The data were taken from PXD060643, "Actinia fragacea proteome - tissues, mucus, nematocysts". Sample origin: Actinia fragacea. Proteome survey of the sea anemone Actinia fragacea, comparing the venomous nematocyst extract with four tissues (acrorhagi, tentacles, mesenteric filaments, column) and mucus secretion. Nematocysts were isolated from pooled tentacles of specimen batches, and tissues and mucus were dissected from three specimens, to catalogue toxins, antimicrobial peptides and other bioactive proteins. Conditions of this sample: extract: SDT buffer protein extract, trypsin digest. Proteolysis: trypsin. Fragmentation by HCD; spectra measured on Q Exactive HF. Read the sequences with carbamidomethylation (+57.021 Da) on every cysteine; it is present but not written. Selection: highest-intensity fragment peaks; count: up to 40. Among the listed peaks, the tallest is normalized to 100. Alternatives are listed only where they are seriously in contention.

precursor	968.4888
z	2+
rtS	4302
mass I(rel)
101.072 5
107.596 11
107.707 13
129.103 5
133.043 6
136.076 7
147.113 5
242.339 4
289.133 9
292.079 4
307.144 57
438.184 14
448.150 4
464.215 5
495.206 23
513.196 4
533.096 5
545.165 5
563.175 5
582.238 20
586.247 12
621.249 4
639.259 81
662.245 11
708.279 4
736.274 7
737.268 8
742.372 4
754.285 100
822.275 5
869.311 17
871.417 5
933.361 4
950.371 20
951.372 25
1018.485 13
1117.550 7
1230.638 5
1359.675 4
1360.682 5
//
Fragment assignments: 1018.485 is y10, 136.076 is imm. Y, 1117.550 is y11, 101.072 is imm. Q, 1360.682 is y13 iso1, 147.113 is y1, 1230.638 is y12, 871.417 is y9, 464.215 is b4, 129.103 is y1-H2O, 1359.675 is y13, 742.372 is y8
Sequence: YTQALELVFEAN(-nh3)GEAVAK 35%